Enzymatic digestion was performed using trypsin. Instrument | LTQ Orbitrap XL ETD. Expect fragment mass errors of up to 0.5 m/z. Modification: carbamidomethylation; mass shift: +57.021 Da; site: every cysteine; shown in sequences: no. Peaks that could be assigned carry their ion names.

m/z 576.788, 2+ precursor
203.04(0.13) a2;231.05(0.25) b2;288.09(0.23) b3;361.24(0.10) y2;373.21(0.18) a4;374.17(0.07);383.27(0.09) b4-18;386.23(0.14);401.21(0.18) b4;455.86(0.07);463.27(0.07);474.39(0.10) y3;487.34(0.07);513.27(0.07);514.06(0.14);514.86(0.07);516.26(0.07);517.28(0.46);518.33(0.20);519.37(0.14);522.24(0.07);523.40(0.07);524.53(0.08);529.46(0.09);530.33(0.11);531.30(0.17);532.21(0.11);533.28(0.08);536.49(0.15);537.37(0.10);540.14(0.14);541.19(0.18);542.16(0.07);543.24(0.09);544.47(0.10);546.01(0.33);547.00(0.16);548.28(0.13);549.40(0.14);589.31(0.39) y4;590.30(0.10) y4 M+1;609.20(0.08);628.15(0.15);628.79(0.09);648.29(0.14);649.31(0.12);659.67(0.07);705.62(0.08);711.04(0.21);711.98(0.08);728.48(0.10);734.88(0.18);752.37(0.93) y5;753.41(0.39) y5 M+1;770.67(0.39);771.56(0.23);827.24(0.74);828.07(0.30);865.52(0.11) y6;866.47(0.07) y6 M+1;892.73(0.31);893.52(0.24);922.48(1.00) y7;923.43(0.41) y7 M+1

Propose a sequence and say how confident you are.
TEGLYS[Formyl]LWR
Reliability: 90%
Other contenders: -

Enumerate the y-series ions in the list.
y2, y3, y4, y5, y6 and y7.

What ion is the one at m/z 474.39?
m/z 474.39 = y3; the last 3 residues (LWR), charge 1+.

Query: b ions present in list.
b2, b3 and b4.

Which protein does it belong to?
ADP/ATP translocase (TCDM_00508, V5BWX9), residues 70 to 78.